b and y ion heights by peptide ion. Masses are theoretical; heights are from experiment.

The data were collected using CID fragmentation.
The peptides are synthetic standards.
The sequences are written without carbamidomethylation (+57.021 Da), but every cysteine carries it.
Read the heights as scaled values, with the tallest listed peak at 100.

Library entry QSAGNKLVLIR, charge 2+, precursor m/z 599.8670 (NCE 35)
175.119|24[y1] 216.098|25[b2] 287.135|12[b3]
288.203|33[y2] 293.651|2[b6^2] 307.223|6[y5^2]
344.156|28[b4] 350.193|3[b7^2] 371.271|45[y6^2]
401.287|87[y3] 428.292|13[y7^2] 456.269|21[b9^2]
456.803|21[y8^2] 458.199|30[b5] 492.322|91[y9^2]
500.355|88[y4] 535.838|96[y10^2] 586.294|20[b6]
613.440|100[y5] 699.378|8[b7] 741.535|42[y6]
798.447|36[b8] 855.577|23[y7] 911.531|8[b9]
912.599|46[y8] 983.636|90[y9] 1024.615|32[b10]
1070.668|75[y10]

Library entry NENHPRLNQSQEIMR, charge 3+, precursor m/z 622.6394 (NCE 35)
175.119|1[y1] 210.125|1[y3^2] 244.093|4[b2]
306.159|1[y2] 358.136|3[b3] 374.678|2[b6^2]
382.192|1[y6^2] 419.243|7[y3] 431.220|1[b7^2]
446.221|1[y7^2] 488.241|3[b8^2] 495.195|13[b4]
503.243|16[y8^2] 548.286|5[y4] 552.271|6[b9^2]
592.247|3[b5] 595.787|5[b10^2] 637.835|6[y10^2]
659.816|3[b11^2] 676.345|6[y5] 686.362|100[y11^2]
724.337|11[b12^2] 748.349|1[b6] 754.891|58[y12^2]
763.377|10[y6] 780.879|6[b13^2] 811.913|69[y13^2]
846.400|5[b14^2] 861.433|1[b7] 876.434|3[y14^2]
891.435|3[y7] 975.476|1[b8] 1005.478|2[y8]
1103.534|1[b9] 1118.562|1[y9]

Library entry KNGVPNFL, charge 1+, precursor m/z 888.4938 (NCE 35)
279.170|1[y2] 300.167|1[b3] 393.213|1[y3]
399.235|17[b4] 490.266|100[y4] 496.288|2[b5]
589.334|4[y5] 610.331|6[b6] 646.356|3[y6]
757.399|34[b7] 760.399|9[y7]

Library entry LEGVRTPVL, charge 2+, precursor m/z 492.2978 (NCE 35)
231.170|1[y2] 243.134|38[b2] 278.166|1[b5^2]
293.190|1[y5^2] 300.155|4[b3] 328.223|7[y3]
371.235|10[y7^2] 377.216|6[b7^2] 399.224|6[b4]
426.751|79[b8^2] 429.271|5[y4] 435.756|4[y8^2]
555.325|6[b5] 585.372|21[y5] 656.373|9[b6]
684.440|3[y6] 741.462|100[y7] 753.425|5[b7]
852.494|25[b8] 870.504|5[y8]

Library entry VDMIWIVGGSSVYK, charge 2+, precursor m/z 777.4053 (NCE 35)
310.176|24[y2] 346.143|21[b3] 349.179|6[y7^2]
398.714|2[y8^2] 409.245|21[y3] 455.256|13[y9^2]
459.227|19[b4] 496.277|20[y4] 548.295|10[y10^2]
583.309|24[y5] 604.837|24[y11^2] 640.330|65[y6]
645.307|44[b5] 670.358|33[y12^2] 697.352|100[y7]
727.871|30[y13^2] 758.391|52[b6] 796.420|55[y8]
857.459|55[b7] 909.504|45[y9] 914.480|46[b8]
971.502|19[b9] 1058.534|21[b10] 1095.583|74[y10]
1145.566|5[b11] 1208.667|30[y11] 1244.634|9[b12]
1339.708|6[y12] 1407.698|22[b13] 1454.735|1[y13]

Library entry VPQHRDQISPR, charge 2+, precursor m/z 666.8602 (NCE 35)
272.172|5[y2] 358.190|3[y6^2] 359.204|5[y3]
431.220|3[b7^2] 436.241|2[y7^2] 462.246|8[b4]
472.288|7[y4] 504.770|9[y8^2] 568.800|20[y9^2]
600.346|100[y5] 617.326|56[y10^2] 618.347|27[b5]
715.373|11[y6] 733.374|78[b6] 861.433|9[b7]
871.474|1[y7] 974.517|10[b8] 1008.533|3[y8]
1061.549|12[b9] 1136.592|2[y9] 1158.601|9[b10]

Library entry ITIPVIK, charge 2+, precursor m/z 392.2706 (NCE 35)
147.113|13[y1] 215.139|33[b2] 260.197|36[y2]
285.205|3[y5^2] 328.223|20[b3] 425.276|3[b4]
456.318|100[y4] 524.344|26[b5] 569.402|82[y5]
637.428|12[b6] 670.450|35[y6]